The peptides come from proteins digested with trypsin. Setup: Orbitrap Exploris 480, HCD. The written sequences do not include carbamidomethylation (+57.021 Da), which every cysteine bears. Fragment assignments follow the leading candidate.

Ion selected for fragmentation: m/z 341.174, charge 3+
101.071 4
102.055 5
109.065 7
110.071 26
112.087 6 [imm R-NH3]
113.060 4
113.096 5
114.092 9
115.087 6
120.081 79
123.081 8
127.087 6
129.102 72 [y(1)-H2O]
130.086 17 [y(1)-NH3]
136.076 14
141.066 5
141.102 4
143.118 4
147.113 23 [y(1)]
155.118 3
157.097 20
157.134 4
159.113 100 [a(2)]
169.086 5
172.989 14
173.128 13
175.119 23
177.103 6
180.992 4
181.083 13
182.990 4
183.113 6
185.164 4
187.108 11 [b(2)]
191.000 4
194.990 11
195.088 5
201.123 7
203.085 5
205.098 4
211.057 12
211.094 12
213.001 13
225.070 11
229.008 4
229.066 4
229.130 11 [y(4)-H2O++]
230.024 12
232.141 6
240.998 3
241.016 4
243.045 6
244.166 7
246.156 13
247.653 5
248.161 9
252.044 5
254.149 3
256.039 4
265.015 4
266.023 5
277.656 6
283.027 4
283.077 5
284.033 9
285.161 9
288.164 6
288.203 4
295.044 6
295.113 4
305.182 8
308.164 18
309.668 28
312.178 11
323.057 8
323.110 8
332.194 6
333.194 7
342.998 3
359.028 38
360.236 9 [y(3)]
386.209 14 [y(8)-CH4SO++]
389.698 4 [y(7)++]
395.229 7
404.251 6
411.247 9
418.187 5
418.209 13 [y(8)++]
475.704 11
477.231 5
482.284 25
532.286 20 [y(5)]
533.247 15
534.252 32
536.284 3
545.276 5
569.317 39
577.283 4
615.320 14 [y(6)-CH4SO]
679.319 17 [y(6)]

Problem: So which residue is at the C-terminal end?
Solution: That is lysine (K).

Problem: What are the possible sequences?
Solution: SVGVM(+15.99)GDGRK 98%

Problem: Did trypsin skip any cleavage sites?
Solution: 1 (after R9).